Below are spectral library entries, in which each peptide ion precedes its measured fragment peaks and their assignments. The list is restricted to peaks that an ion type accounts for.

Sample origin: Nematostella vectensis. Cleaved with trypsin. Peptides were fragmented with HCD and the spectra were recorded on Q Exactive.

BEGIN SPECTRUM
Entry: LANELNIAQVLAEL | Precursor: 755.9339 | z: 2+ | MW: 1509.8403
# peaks
132.102, 234 [y1]; 157.134, 154 [a2]; 185.129, 529 [b2]; 243.135, 999 [y2-H2O]; 261.145, 165 [y2]; 299.172, 204 [b3]; 314.171, 181 [y3-H2O]; 332.185, 107 [y3]
751.407, 136 [b7-NH3]; 768.418, 267 [b7]; 967.524, 201 [b9]; 1066.586, 461 [b10]
END SPECTRUM
P(correct): 99%